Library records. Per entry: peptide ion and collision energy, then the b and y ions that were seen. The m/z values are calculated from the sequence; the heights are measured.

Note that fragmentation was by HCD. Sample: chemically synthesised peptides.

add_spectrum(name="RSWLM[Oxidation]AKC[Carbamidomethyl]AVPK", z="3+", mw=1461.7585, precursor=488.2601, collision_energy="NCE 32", peak_list=[(147.11, 24, "y1"), (244.17, 100, "y2"), (272.16, 1, "b4++"), (287.65, 1, "y5++"), (343.23, 3, "y3"), (345.67, 5, "b5++"), (351.70, 3, "y6++"), (387.22, 2, "y7++"), (414.27, 1, "y4"), (430.22, 15, "b3"), (460.74, 2, "y8++"), (525.25, 14, "b8++"), (543.30, 37, "b4"), (560.77, 35, "b9++"), (574.30, 12, "y5"), (610.31, 14, "b10++"), (690.34, 21, "b5"), (702.40, 5, "y6"), (761.38, 17, "b6"), (773.43, 7, "y7"), (889.47, 11, "b7"), (920.47, 1, "y8"), (1049.50, 1, "b8"), (1120.54, 1, "b9")])

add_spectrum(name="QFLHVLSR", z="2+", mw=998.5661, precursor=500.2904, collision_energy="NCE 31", peak_list=[(175.12, 18, "y1"), (262.15, 16, "y2"), (276.13, 20, "b2"), (306.18, 61, "y5++"), (362.73, 24, "y6++"), (375.24, 53, "y3"), (389.22, 10, "b3"), (436.26, 11, "y7++"), (474.30, 79, "y4"), (526.28, 4, "b4"), (611.36, 100, "y5"), (625.35, 4, "b5"), (724.45, 73, "y6"), (871.51, 9, "y7")])

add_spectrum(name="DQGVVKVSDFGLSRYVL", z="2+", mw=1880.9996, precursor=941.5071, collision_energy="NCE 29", peak_list=[(132.10, 4, "y1"), (244.09, 39, "b2"), (301.11, 86, "b3"), (400.18, 88, "b4"), (499.25, 33, "b5"), (627.35, 10, "b6"), (637.37, 13, "y5"), (692.39, 29, "y12++"), (726.41, 39, "b7"), (741.92, 29, "y13++"), (744.89, 11, "b14++"), (750.45, 7, "y6"), (791.45, 5, "y14++"), (807.47, 16, "y7"), (813.45, 10, "b8"), (819.96, 28, "y15++"), (826.43, 18, "b15++"), (875.96, 55, "b16++"), (883.99, 69, "y16++"), (928.47, 28, "b9"), (954.54, 70, "y8"), (1069.57, 17, "y9"), (1156.60, 100, "y10"), (1255.67, 65, "y11"), (1383.76, 38, "y12"), (1482.83, 20, "y13")])